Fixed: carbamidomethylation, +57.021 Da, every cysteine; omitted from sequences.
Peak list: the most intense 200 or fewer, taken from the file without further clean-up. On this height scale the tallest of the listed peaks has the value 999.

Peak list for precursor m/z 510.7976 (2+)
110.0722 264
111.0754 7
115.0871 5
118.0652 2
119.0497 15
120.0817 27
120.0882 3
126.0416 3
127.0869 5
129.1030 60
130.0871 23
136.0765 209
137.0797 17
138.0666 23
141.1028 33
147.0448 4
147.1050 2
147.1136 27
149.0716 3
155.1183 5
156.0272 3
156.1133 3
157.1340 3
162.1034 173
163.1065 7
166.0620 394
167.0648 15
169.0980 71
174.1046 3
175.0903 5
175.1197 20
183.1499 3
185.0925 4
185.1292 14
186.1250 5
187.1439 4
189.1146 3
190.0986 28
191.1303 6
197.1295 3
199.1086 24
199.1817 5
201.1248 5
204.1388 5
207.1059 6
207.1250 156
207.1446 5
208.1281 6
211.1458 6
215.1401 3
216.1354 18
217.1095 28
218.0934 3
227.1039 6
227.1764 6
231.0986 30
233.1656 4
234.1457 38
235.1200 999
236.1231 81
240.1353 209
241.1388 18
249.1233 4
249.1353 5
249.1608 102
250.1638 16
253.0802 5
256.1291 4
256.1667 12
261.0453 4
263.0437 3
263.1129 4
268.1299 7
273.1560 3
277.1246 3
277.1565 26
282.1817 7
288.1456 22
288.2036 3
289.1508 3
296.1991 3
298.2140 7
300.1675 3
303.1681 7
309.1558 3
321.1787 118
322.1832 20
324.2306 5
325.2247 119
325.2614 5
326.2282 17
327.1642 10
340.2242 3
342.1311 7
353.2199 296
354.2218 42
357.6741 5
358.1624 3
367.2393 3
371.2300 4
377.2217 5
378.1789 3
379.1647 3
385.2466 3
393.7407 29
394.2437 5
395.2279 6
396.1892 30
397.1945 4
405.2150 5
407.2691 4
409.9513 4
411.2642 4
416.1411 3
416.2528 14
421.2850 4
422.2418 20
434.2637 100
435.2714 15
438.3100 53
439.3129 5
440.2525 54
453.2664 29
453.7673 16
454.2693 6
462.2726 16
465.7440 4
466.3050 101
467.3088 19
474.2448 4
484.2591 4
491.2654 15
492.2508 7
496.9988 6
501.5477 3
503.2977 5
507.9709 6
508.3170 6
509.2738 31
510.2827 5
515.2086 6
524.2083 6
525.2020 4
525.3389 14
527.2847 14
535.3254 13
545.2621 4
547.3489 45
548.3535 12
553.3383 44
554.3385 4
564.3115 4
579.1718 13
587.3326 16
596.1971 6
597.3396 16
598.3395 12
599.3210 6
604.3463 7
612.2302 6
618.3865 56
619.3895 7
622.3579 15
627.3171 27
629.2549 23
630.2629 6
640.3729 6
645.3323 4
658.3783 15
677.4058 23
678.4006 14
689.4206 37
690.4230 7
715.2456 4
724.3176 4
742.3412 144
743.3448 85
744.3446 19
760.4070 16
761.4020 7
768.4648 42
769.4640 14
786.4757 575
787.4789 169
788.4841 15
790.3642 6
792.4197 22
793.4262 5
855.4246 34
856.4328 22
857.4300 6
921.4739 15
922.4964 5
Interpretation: PHPAALISSK [0.99]
Elemental formula: C46H77N13O13; Monoisotopic mass: 1019.5764 Da; Cleavages seen: 9 of 9; Protein: TBC1 domain family member 25 (TBC1D25, Q3MII6); Location: 528-537; Organism: Homo sapiens; Measured neutral mass: 1019.581 Da; Order taken from the database: none
Fragment ions: b_2 235.1200, y_8 786.4757, int(PAAL) 353.2199, Imm-H 110.0722, int(PAA) 240.1353, y_8+i 787.4789, a_2 207.1250, y_3 321.1787, int(PAALI) 466.3050, y_4 434.2637, b_2+i 236.1231, int(PA) 169.0980, y_1-H2O 129.1030, y_6 618.3865, y_5 547.3489, int(PAALIS) 553.3383, y_8-H2O 768.4648, int(PAAL)+i 354.2218, y_2 234.1457, y_7 689.4206, int(PA-CO) 141.1028, y_9-H2O(2+) 453.2664, y_8(2+) 393.7407, b_2-H2O 217.1095, y_1 147.1136, y_1-NH3 130.0871, y_3+i 322.1832, int(PAALI)+i 467.3088, int(PAA)+i 241.1388, y_2-H2O 216.1354, b_6 587.3326, y_9(2+) 462.2726, y_9-H2O(2+)+i 453.7673, y_4+i 435.2714, y_8+2i 788.4841, int(AL) 185.1292, y_8-H2O+i 769.4640, y_4-H2O 416.2528, int(AAL) 256.1667, y_5+i 548.3535, y_3-H2O 303.1681, y_7+i 690.4230, y_6+i 619.3895, Imm-H+i 111.0754, int(ALI) 298.2140, y_9-H2O(2+)+2i 454.2693, a_2+i 208.1281, int(LI) 227.1764, y_8(2+)+i 394.2437, int(IS) 201.1248, int(LI-CO) 199.1817, int(PAALIS)+i 554.3385, b_5 474.2448, int(AL-CO) 157.1340, int(ALIS) 385.2466

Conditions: Organism: Homo sapiens. Fragment ions were generated by HCD.